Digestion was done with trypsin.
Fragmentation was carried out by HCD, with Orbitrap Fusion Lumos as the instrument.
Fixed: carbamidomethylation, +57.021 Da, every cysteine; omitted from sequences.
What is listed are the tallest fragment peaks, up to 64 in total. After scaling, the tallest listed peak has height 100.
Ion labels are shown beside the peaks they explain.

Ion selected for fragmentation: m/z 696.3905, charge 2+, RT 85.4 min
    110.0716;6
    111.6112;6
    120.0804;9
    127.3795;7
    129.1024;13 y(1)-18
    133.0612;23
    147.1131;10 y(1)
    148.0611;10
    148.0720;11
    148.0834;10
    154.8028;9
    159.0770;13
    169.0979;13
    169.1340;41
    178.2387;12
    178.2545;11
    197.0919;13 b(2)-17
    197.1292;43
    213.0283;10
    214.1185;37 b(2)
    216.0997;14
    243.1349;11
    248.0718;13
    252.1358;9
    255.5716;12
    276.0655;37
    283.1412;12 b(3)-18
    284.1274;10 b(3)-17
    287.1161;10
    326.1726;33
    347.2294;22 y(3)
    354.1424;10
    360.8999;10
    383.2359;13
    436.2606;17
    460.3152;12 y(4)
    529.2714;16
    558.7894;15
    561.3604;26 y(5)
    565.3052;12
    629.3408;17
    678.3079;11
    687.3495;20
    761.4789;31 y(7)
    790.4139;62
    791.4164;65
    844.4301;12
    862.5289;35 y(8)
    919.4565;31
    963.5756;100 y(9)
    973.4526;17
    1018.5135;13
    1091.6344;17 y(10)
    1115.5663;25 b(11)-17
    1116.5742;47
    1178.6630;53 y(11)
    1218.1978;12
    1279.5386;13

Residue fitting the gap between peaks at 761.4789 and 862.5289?
Gap: 101.0500 | Match: threonine (T) | Residue mass: 101.0477

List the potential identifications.
VNSQTTSITLSLK [almost certain, 99%]

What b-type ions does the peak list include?
b2.

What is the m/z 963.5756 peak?
m/z 963.5756 = y(9); the last 9 residues (TTSITLSLK), charge 1+.